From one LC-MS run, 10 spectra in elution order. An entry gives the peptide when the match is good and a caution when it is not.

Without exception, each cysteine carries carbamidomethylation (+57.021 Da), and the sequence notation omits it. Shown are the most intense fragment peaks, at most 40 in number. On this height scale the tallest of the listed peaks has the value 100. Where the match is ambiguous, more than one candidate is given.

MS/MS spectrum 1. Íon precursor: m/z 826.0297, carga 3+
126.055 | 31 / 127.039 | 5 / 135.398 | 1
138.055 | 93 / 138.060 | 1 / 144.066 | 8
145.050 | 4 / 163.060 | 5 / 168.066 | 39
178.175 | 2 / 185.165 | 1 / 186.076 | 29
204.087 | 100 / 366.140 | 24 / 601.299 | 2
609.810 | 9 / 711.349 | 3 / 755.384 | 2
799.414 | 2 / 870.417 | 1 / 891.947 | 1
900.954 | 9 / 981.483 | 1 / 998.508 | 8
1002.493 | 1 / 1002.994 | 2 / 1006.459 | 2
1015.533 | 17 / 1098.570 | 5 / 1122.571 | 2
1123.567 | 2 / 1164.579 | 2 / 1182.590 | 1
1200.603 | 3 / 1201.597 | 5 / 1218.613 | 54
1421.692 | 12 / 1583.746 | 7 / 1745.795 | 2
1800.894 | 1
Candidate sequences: no peptide assigned

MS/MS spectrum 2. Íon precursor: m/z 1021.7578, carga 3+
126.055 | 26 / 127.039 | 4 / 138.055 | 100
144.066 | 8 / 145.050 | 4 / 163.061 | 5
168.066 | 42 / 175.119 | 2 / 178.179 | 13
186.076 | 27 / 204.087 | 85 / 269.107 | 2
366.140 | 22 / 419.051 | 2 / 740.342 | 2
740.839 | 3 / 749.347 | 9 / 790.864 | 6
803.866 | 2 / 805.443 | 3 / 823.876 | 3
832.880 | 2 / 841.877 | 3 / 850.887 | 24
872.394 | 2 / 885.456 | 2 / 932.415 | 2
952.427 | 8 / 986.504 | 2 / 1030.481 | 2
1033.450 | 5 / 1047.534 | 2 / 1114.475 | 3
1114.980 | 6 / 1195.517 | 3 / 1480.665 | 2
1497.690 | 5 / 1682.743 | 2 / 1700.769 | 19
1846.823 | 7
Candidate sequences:
- HMN(HexNAc3Hex5Fuc1)ETSHTQGSLR: highly likely, 90%
Elemental formula: C119H195N25O66S
Peak annotations:
  175.119 y1
  885.456 y8
  986.504 y9
  269.107 b2
  138.055 HexNAc fragment
  144.066 HexNAc fragment
  168.066 HexNAc-2H2O
  186.076 HexNAc-H2O
  204.087 HexNAc
  366.140 HexHexNAc
  749.347 Y0(2+)
  850.887 Y1(2+)
  952.427 Y2(2+)
  1033.450 Y3(2+)
  1114.475 Y4(2+)
  1195.517 Y5(2+)
  1497.690 Y0
  1700.769 Y1
  1846.823 Y1+Fuc
  1114.980 Y4(2+) 13C

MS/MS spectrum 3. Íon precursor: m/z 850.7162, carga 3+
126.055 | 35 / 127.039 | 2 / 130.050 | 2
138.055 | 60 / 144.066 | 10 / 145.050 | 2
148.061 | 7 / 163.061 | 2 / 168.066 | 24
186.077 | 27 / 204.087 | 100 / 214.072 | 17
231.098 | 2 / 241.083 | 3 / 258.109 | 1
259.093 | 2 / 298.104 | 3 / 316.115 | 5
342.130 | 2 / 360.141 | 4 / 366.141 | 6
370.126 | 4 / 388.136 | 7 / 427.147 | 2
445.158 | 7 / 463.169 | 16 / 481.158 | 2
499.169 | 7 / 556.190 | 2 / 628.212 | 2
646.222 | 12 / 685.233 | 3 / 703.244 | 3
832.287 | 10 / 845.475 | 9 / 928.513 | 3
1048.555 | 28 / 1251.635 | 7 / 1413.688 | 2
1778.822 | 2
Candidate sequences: unknown

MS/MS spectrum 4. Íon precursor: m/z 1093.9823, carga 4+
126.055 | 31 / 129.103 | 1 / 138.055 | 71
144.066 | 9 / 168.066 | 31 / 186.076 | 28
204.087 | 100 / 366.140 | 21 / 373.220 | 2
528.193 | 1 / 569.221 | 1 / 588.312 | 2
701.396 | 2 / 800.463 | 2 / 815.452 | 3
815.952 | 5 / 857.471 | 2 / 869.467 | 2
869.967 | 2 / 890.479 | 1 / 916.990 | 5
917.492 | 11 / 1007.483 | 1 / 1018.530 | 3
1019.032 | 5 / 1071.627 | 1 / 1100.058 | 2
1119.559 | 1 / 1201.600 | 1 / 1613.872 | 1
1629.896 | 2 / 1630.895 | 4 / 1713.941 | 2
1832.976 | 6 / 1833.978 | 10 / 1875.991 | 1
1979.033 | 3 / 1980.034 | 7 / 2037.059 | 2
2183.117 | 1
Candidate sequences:
- GKANSTGTLVITNPTR, glycosylated (about 2741 Da of glycan, composition uncertain), taking the precursor as the M+2 isotope peak: highly likely, 90%
Peak annotations:
  373.220 y3
  588.312 y5
  701.396 y6
  800.463 y7
  1071.627 y10
  138.055 HexNAc fragment
  144.066 HexNAc fragment
  168.066 HexNAc-2H2O
  186.076 HexNAc-H2O
  204.087 HexNAc
  366.140 HexHexNAc
  528.193 Hex2HexNAc
  815.452 Y0(2+)
  916.990 Y1(2+)
  1018.530 Y2(2+)
  1629.896 Y0
  1832.976 Y1
  1979.033 Y1+Fuc
  815.952 Y0(2+) 13C
  917.492 Y1(2+) 13C
  1019.032 Y2(2+) 13C
  1630.895 Y0 13C
  1833.978 Y1 13C
  1980.034 Y1+Fuc 13C

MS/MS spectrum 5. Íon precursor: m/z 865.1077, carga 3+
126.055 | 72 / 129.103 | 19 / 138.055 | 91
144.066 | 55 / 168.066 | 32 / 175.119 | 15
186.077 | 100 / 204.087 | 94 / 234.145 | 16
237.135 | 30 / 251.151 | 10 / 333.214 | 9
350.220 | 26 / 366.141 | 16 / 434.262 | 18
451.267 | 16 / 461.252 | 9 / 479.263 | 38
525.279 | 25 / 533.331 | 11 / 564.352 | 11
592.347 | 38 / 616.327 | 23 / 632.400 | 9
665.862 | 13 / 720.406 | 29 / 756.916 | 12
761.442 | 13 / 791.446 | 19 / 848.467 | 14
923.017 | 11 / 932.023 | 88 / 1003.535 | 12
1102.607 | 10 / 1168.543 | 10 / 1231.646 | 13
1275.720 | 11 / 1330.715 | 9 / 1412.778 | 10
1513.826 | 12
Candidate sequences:
- VHLTHSTLNVEVVTVSK with O-linked sugar of composition HexNAc2Hex2 (+730.264 Da); the site is not settled: highly likely, 90%
Peak annotations:
  234.145 y2
  333.214 y3
  434.262 y4
  533.331 y5
  632.400 y6
  761.442 y7
  1275.720 y12
  1412.778 y13
  1513.826 y14
  237.135 b2
  350.220 b3
  451.267 b4
  1003.535 b9
  1102.607 b10
  1231.646 b11
  616.327 b11(2+)
  1330.715 b12
  665.862 b12(2+)
  129.103 y1-18
  479.263 y9-17(2+)
  756.916 b14-18(2+)
  138.055 HexNAc fragment
  144.066 HexNAc fragment
  168.066 HexNAc-2H2O
  186.077 HexNAc-H2O
  204.087 HexNAc
  366.141 HexHexNAc
  932.023 Y0(2+)
  251.151 int(HL)

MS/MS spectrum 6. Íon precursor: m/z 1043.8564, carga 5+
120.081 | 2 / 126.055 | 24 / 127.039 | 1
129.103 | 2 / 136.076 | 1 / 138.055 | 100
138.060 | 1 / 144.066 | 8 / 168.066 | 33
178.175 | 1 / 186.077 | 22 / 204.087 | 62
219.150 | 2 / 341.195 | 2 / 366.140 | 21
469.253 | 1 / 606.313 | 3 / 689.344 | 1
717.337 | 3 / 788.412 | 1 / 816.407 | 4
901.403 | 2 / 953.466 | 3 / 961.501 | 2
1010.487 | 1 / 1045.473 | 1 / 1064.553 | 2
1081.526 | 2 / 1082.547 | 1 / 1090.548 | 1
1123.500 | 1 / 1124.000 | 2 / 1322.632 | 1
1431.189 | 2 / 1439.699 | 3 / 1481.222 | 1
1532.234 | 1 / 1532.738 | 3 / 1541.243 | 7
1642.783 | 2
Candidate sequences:
- VFFGEHVHGATINFTMENQIHQHGK, glycosylated (about 2337 Da of glycan, composition uncertain): highly likely, 90%
Peak annotations:
  341.195 y3
  469.253 y4
  606.313 y5
  961.501 y8
  1090.548 y9
  1322.632 y11
  717.337 b6
  816.407 b7
  953.466 b8
  1010.487 b9
  1081.526 b10
  129.103 y1-18
  219.150 a2
  689.344 a6
  788.412 a7
  138.055 HexNAc fragment
  144.066 HexNAc fragment
  168.066 HexNAc-2H2O
  186.077 HexNAc-H2O
  204.087 HexNAc
  366.140 HexHexNAc
  1439.699 Y0(2+)
  1541.243 Y1(2+)
  1642.783 Y2(2+)
  120.081 F immonium

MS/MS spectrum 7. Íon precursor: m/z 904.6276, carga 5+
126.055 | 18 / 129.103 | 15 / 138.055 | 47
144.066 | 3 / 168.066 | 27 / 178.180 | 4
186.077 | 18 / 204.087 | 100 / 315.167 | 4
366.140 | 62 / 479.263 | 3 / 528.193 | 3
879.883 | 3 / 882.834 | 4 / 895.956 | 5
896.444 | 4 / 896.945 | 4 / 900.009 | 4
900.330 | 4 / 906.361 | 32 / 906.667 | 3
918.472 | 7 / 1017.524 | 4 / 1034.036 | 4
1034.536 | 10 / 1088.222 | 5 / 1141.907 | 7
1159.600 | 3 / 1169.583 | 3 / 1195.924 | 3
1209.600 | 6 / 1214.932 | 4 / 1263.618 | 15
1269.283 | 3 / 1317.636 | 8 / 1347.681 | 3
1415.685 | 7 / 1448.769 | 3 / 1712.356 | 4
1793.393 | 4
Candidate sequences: unassigned

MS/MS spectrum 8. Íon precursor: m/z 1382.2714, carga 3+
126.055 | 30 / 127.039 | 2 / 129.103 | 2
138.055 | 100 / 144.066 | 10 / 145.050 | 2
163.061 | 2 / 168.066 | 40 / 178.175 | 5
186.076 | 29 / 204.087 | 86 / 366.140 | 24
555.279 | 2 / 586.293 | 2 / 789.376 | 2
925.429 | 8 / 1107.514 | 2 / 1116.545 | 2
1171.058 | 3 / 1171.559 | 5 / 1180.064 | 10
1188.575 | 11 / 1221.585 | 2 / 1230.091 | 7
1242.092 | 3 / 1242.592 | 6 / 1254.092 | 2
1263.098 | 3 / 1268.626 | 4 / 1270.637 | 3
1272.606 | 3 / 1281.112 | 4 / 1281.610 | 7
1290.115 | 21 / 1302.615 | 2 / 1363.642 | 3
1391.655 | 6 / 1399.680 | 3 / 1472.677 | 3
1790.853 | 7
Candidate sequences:
- HNFRPGTDFVVEYIDSN(HexNAc4Hex5Fuc1)HTK: highly likely, 90%
Elemental formula: C174H266N34O82
Protein: Neurofascin (Nfasc, Q810U3)
Residues: 1031-1050
Taxon: Mus musculus
Peak annotations:
  586.293 y5
  555.279 b4
  925.429 b8
  1171.559 b10
  1270.637 b11
  1399.680 b12
  1790.853 b15
  129.103 y1-18
  138.055 HexNAc fragment
  144.066 HexNAc fragment
  168.066 HexNAc-2H2O
  186.076 HexNAc-H2O
  204.087 HexNAc
  366.140 HexHexNAc
  1290.115 Y1(2+)
  1391.655 Y2(2+)
  1472.677 Y3(2+)

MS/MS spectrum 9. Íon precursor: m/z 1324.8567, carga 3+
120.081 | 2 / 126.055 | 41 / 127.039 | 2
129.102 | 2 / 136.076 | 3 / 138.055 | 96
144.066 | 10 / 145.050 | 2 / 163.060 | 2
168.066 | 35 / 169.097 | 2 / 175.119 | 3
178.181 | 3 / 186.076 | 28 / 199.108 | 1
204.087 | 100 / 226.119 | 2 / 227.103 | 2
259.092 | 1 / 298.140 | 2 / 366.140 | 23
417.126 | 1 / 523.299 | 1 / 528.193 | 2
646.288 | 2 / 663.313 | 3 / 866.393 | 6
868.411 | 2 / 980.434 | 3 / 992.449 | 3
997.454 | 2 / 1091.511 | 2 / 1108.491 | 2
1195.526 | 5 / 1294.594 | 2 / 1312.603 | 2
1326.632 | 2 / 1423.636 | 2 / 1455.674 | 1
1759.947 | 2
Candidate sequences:
- VSGANPMSSN(HexNAc7Hex9)K isolated at M+1: highly likely, 90%
Elemental formula: C153H255N21O97S
Protein: Thy-1 membrane glycoprotein (Thy1, P01831)
Residues: 109-119
Taxon: Mus musculus
Peak annotations:
  663.313 y6
  992.449 y10
  129.102 y1-18
  646.288 y6-17
  169.097 b2-18
  226.119 b3-18
  138.055 HexNAc fragment
  144.066 HexNAc fragment
  168.066 HexNAc-2H2O
  186.076 HexNAc-H2O
  204.087 HexNAc
  366.140 HexHexNAc
  528.193 Hex2HexNAc
  1091.511 Y0
  1294.594 Y1

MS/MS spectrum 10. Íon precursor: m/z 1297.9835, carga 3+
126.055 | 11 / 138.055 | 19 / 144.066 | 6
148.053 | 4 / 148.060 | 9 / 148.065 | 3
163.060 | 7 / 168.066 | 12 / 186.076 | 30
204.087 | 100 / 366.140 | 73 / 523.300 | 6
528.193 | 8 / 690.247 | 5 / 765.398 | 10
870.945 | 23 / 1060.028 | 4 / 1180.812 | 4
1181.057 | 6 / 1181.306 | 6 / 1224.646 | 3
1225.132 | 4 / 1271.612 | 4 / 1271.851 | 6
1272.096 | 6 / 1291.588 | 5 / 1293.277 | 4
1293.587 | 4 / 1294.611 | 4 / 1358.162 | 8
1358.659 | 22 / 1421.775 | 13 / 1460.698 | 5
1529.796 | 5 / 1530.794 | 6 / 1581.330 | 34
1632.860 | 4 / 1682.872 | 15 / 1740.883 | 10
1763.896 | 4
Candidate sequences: no confident match

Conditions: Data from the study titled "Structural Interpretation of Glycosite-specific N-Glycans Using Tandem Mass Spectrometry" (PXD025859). Sample conditions: organism: Mus musculus; material: brain; treatment: sialidase. Protein cleavage by trypsin. Setup: Orbitrap Fusion Lumos, HCD.